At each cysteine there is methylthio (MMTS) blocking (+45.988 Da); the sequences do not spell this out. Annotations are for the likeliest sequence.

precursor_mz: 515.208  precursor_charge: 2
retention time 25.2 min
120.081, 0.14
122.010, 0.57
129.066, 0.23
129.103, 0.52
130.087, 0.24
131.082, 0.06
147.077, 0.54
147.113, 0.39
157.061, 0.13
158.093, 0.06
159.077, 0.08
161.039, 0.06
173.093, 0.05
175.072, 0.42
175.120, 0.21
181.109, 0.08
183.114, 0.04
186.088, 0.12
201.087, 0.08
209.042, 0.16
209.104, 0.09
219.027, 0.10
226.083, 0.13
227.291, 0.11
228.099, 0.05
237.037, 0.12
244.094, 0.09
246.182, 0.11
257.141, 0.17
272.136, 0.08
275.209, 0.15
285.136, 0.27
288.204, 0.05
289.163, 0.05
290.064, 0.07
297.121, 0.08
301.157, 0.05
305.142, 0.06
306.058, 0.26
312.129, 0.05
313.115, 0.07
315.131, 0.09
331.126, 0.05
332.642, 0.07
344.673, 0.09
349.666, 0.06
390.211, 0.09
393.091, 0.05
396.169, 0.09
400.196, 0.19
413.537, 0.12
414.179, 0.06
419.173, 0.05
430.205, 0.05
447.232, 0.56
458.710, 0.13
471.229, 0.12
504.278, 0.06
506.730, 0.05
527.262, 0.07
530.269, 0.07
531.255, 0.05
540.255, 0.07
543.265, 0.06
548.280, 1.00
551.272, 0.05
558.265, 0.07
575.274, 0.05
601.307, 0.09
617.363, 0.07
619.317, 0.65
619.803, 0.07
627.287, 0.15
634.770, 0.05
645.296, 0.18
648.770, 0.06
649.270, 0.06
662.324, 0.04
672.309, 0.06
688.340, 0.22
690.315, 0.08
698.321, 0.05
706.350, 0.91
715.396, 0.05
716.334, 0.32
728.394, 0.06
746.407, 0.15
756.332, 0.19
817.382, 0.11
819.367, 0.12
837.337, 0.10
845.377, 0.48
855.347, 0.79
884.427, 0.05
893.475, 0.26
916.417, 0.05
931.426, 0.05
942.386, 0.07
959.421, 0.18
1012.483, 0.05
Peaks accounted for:
  175.120 y1 +R
  289.163 y2 +N
  390.211 y3 +T
  447.232 y4 +G
  548.280 y5 +T
  619.317 y6 +A
  706.350 y7 +S
  855.347 y8 +C
  942.386 y9 +S
  175.072 b2 +SS
  158.093 y1-NH3
  272.136 y2-NH3
  430.205 y4-NH3
  530.269 y5-H2O
  531.255 y5-NH3
  601.307 y6-H2O
  301.157 y6-H2O^2
  688.340 y7-H2O
  344.673 y7-H2O^2
  837.337 y8-H2O
  419.173 y8-H2O^2
  157.061 b2-H2O
  306.058 b3-H2O
  393.091 b4-H2O
  147.077 a2
  131.082 int(SA-CO)
  159.077 int(SA)
  173.093 int(AT)
  209.042 int(SC-CO)
  219.027 int(SC-H2O)
  237.037 int(SC)
Best candidate: SSCSATGTNR, probability 99%
Calculated mass: 1028.4015 Da
Intensity explained: 46%
Protein match: Protease 1 (P15636)
Residues: 419-428
Protein's organism: Achromobacter lyticus
Specificity: one end was not made by the enzyme

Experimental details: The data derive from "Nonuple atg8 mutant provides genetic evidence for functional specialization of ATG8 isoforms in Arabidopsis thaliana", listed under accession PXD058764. The analysed material came from Arabidopsis thaliana. Experimental condition: strain: Col-0; material: seedlings, 7-day-old; extract: streptavidin pull-down of biotinylated proteins, on-bead trypsin digest. Proteolytic enzyme: trypsin. Instrument: Orbitrap Exploris 480, HCD.